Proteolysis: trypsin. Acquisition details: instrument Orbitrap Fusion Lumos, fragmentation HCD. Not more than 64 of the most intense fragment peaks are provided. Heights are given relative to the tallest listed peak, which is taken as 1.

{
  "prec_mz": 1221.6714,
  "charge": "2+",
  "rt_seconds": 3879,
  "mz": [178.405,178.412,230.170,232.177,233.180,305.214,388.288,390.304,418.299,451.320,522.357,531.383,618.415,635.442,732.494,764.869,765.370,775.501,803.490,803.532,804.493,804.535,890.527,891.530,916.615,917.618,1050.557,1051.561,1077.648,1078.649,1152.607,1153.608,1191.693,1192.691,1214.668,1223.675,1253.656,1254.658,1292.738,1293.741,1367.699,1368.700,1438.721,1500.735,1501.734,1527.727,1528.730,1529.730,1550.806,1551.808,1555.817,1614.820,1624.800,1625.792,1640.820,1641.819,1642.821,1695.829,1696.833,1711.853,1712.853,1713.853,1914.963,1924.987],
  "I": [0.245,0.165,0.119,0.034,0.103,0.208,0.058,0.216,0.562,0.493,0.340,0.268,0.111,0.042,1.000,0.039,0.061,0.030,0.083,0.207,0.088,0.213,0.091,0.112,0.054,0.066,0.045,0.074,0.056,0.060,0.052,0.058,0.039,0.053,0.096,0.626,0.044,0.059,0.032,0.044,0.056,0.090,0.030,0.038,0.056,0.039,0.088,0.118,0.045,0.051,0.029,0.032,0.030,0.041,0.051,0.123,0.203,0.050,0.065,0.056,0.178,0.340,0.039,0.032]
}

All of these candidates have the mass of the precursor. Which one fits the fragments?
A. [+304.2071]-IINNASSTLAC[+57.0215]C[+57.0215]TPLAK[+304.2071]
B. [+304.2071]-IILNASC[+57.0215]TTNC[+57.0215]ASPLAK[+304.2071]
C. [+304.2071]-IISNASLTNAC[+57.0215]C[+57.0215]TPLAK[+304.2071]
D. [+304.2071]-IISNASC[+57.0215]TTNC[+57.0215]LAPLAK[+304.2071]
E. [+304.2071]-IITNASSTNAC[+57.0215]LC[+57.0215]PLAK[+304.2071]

Candidate D, [+304.2071]-IISNASC[+57.0215]TTNC[+57.0215]LAPLAK[+304.2071]. Matched b and y ions by option: 7 for A, 6 for B, 10 for C, 12 for D and 7 for E.

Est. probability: 99%
Assignments:
* 451.320 = y1 +K[+304.2071]
* 522.357 = y2 +A
* 635.442 = y3 +L
* 732.494 = y4 +P
* 803.532 = y5 +A
* 916.615 = y6 +L
* 418.299 = b1 +[+304.2071]-I
* 531.383 = b2 +I
* 618.415 = b3 +S
* 803.490 = b5 +NA
* 890.527 = b6 +S
* 1050.557 = b7 +C[+57.0215]
* 390.304 = a1
* 775.501 = a5
* 305.214 = whole tag
* 804.535 = y5 isotope